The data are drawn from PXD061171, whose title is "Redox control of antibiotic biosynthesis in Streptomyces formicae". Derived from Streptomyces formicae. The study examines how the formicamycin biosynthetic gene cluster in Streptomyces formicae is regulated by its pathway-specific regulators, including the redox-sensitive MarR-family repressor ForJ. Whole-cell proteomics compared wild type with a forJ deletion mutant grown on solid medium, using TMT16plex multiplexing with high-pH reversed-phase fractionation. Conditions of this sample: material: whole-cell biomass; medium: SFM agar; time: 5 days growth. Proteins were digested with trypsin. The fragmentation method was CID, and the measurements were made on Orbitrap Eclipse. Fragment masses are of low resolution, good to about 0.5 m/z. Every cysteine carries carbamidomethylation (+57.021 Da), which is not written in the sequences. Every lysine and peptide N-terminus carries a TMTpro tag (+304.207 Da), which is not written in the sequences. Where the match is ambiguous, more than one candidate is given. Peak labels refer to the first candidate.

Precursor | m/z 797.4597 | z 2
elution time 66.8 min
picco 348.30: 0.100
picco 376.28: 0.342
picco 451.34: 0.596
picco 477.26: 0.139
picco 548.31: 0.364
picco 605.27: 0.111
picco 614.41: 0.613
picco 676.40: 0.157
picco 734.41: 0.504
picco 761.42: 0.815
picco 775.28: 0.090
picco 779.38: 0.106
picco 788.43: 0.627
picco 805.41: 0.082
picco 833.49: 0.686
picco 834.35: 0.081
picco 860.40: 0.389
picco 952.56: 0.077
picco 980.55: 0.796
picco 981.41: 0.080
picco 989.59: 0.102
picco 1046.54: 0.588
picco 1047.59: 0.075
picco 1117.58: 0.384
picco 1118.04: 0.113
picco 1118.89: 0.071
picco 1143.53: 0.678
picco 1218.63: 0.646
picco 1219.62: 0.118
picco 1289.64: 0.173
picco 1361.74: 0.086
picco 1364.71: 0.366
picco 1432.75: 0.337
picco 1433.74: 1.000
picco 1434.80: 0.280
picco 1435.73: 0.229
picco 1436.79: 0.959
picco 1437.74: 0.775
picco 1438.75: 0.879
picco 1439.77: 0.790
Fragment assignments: y3 761.42, b7 980.55, b6 833.49, b8 1143.53, y8 1218.63, parent-18^2 788.43, y2 614.41, y1 451.34, y6 1046.54, b5 734.41, y4 860.40, y7 1117.58, b3 548.31, b1 376.28, b2 477.26, y8 13C 1219.62, b4 605.27, y5 989.59, a1 348.30, a6 805.41, b6 13C 834.35, b7 13C 981.41, a7 952.56, y6 13C 1047.59
Putative peptide: ATAGEVFYK (0.99)
Formula: C62[13C]14H118N12[15N]4O20 | Theoretical neutral mass: 1592.9059 Da | Matched intensity: 58% | Backbone bonds with an ion: 8 of 8 | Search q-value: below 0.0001 | Neutral mass: 1592.905 Da | Stretches of unproven order: none